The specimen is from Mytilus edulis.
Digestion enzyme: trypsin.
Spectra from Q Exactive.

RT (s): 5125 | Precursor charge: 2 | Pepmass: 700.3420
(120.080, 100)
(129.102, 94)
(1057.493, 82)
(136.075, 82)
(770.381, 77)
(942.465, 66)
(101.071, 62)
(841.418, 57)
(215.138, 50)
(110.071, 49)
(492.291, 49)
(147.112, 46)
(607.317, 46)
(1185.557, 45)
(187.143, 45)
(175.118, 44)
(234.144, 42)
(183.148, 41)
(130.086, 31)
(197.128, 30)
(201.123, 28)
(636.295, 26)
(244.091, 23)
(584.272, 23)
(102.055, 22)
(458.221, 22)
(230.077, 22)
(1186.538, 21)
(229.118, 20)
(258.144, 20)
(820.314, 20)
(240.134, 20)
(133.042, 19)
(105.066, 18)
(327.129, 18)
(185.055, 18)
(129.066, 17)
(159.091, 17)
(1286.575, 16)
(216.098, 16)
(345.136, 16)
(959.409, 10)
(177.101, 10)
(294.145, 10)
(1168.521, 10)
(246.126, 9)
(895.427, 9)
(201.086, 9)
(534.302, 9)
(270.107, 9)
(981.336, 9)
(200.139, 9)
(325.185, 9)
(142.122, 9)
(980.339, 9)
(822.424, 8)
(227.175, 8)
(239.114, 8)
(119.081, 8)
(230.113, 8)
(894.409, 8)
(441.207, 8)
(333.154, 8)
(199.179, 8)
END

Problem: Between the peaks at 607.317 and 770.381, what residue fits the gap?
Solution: That is a gap of 163.064, so it matches tyrosine (Y) (residue mass 163.063).

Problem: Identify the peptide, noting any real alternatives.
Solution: ITQDTAYDVFAR
Probability: 99%

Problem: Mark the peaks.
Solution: 101.071 imm(Q) | 120.080 imm(F) | 136.075 imm(Y) | 175.118 y1 | 187.143 a2 | 197.128 b2-H2O | 215.138 b2 | 216.098 internal QD-CO | 230.113 internal TQ | 244.091 internal QD | 325.185 b3-H2O | 327.129 internal TQD-H2O | 345.136 internal TQD | 458.221 b4 | 492.291 y4 | 584.272 y10-H2O^2+ | 607.317 y5 | 770.381 y6 | 841.418 y7 | 942.465 y8 | 1057.493 y9 | 1168.521 y10-NH3 | 1185.557 y10

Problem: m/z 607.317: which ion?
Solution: m/z: 607.317 | Ion: y5 | Description: the last 5 residues (DVFAR), charge 1+